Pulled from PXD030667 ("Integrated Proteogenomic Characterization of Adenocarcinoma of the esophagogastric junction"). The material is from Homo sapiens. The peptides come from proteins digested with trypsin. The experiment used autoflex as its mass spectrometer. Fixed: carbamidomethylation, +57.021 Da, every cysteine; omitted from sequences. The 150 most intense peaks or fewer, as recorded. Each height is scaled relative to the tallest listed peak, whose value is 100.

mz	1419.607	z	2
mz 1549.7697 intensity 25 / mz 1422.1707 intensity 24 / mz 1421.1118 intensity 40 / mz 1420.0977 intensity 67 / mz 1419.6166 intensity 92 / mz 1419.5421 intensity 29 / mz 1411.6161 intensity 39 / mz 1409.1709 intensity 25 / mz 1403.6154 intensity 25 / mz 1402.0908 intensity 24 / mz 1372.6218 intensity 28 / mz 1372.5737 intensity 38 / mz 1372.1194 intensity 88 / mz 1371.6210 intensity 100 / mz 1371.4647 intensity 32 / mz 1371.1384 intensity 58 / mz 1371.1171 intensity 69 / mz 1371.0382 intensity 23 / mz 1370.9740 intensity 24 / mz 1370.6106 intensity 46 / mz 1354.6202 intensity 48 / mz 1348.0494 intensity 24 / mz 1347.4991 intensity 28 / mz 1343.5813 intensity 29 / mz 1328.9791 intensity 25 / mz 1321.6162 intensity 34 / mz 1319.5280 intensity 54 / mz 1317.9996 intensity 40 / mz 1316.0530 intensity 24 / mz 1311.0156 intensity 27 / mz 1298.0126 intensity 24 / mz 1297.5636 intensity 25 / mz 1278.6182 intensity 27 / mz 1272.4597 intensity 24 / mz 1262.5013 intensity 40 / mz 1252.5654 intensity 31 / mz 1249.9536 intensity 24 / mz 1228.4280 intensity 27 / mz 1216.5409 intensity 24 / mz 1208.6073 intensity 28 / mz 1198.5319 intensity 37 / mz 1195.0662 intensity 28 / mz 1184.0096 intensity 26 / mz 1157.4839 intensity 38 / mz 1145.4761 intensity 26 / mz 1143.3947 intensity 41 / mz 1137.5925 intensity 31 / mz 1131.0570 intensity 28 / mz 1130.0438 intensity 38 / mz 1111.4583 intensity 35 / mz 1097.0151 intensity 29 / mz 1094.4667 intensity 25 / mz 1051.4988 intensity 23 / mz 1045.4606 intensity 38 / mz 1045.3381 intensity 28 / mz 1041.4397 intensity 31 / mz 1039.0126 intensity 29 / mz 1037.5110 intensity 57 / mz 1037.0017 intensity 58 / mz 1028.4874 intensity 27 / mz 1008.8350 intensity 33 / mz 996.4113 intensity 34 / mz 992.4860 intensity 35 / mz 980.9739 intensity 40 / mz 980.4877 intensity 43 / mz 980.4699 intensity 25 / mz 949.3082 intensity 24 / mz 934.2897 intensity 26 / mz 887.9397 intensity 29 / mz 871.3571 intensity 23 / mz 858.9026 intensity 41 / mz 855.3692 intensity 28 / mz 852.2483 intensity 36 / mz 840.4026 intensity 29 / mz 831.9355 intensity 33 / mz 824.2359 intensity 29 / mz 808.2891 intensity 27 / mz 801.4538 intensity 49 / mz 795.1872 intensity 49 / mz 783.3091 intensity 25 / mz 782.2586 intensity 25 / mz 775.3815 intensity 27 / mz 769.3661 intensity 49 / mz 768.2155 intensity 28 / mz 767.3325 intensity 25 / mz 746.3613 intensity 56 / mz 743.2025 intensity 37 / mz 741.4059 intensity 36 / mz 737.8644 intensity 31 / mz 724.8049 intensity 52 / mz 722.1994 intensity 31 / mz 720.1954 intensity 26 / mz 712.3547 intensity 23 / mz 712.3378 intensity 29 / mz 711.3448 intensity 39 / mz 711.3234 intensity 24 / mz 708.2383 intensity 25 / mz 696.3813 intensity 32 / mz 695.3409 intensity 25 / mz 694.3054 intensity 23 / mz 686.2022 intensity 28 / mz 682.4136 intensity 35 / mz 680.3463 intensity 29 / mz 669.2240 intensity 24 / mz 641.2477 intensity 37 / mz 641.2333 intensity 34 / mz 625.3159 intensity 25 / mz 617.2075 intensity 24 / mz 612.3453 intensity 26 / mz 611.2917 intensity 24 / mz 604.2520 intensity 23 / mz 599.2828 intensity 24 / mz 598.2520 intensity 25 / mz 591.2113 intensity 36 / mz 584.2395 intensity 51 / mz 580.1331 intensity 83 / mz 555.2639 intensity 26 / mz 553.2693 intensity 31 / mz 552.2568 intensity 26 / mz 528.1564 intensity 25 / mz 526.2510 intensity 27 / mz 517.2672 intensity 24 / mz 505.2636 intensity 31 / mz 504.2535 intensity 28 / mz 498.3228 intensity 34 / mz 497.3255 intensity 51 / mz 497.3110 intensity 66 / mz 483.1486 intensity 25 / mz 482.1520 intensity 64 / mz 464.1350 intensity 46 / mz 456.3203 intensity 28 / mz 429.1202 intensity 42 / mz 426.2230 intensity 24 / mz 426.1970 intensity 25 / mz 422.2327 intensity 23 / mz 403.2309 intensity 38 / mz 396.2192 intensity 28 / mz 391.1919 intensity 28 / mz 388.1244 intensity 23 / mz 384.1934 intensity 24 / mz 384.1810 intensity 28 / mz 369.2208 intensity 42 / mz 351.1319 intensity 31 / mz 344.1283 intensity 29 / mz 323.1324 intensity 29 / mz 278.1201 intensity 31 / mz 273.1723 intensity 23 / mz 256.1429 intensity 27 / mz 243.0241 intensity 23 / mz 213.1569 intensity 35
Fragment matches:
m/z 369.2208: y3 +PPR
m/z 497.3255: y4 +K
m/z 612.3453: y5 +D
m/z 1137.5925: y10
m/z 1208.6073: y11 +A
m/z 746.3613: y14++ +PGE
m/z 1037.0017: y21++
m/z 1130.0438: y22++ +W
m/z 580.1331: b5
m/z 1347.4991: b13
m/z 737.8644: y14-NH3++
m/z 1028.4874: y21-NH3++
m/z 482.1520: b5-H3PO4
m/z 782.2586: b8-H3PO4
m/z 1272.4597: b12-H2O
m/z 1370.6106: precursor-H3PO4++
m/z 1037.5110: y21++ iso1
m/z 1371.1171: precursor-H3PO4++ iso1
m/z 1371.6210: precursor-H3PO4++ iso2
m/z 1372.1194: precursor-H3PO4++ iso3
Top candidate: [Gln->pyro-Glu]-QGS[Phospho]DEWGGPAELGPGEAGPGWQDKPPR, 0.90
Calculated monoisotopic mass: 2837.2083 Da
Bonds covered: 8 of 26
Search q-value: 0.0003
Protein match: Protein Smaug homolog 2 (SAMD4B, Q5PRF9)
Organism: Homo sapiens
Neutral mass: 2837.199 Da
Residues the ladder does not order: Q1-E5, G7-G13, P14-E16, G18-Q22, P25-R27